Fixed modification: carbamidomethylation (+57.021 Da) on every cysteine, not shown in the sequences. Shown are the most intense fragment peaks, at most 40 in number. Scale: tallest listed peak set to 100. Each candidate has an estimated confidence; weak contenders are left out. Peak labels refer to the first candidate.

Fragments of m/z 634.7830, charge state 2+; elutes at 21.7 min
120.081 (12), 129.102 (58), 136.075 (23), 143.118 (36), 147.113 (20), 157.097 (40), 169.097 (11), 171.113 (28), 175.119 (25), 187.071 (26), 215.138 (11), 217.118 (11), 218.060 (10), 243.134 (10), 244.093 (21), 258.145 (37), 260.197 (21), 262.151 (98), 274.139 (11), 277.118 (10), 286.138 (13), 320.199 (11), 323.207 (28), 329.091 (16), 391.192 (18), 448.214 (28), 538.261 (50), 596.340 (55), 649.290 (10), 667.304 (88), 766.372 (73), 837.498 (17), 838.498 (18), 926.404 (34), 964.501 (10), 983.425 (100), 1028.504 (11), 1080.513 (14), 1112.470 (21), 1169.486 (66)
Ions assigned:
y1 +R	175.119
y2 +S	262.151
y3 +E	391.192
y4 +F	538.261
y5 +E	667.304
y6 +V	766.372
y7 +C	926.404
y8 +G	983.425
y9 +E	1112.470
y10 +G	1169.486
b2 +VG	157.097
b3 +E	286.138
y5-H2O	649.290
a2	129.102
a3	258.145
internal GE	187.071
internal GC	218.060
internal GEG	244.093
internal EF	277.118
immonium F	120.081
Best hit: VGEGCVEFESR (prob. 99%)
Elemental formula: C52H81N15O20S
Calculated monoisotopic mass: 1267.5503 Da
Mass error: +0.9 ppm
Bond coverage: 10 of 10
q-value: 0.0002
Protein match: Serine/arginine-rich splicing factor 4 (SRSF4, A0A2B4RTT6)
Species: Stylophora pistillata
Neutral mass: 1267.551 Da
Residues the ladder does not order: none

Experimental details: Proteolysis: trypsin. These are HCD spectra.